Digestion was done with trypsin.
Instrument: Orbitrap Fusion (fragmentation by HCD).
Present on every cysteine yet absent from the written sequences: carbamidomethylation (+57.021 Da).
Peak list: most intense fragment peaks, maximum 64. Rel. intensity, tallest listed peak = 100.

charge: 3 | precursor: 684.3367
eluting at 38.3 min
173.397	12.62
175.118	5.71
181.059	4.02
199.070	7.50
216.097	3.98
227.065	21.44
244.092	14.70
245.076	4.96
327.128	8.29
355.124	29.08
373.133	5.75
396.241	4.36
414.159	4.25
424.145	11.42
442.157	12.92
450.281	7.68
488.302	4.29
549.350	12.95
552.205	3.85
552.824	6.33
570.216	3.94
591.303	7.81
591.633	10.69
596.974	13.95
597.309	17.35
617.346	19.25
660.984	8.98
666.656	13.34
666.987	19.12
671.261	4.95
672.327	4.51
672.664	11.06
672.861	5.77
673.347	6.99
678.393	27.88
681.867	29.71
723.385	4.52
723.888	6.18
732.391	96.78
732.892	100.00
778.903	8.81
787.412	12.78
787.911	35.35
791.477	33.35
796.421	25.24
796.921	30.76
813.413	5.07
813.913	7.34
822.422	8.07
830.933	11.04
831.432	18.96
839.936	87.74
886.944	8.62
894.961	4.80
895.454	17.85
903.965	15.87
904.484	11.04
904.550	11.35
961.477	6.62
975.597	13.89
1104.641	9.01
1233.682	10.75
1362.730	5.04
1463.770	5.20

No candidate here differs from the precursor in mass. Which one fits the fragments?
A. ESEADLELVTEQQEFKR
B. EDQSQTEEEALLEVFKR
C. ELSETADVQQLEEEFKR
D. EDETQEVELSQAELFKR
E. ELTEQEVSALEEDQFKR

B fits best. b and y ions that find a matching peak: 3 for A, 22 for B, 3 for C, 5 for D and 4 for E.

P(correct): 0.99
Explained peaks:
y1: 175.118
y3: 450.281
y4: 549.350
y5: 678.393
y6: 791.477
y6(2+): 396.241
y8: 975.597
y8(2+): 488.302
y9: 1104.641
y9(2+): 552.824
y10: 1233.682
y10(2+): 617.346
y11: 1362.730
y11(2+): 681.867
y12: 1463.770
y12(2+): 732.391
y13(2+): 796.421
y14(2+): 839.936
y15(2+): 903.965
y16(2+): 961.477
b2: 245.076
b3: 373.133
y11-H2O(2+): 672.861
y11-NH3(2+): 673.347
y12-H2O(2+): 723.385
y13-H2O(2+): 787.412
y13-NH3(2+): 787.911
y14-H2O(2+): 830.933
y15-H2O(2+): 894.961
y15-NH3(2+): 895.454
b2-H2O: 227.065
b3-H2O: 355.124
b4-H2O: 442.157
b5-H2O: 570.216
b6-H2O: 671.261
int. QS: 216.097
int. DQ: 244.092
y12-H2O(2+) isotope: 723.888
y12(2+) isotope: 732.892
y13(2+) isotope: 796.921
y14-H2O(2+) isotope: 831.432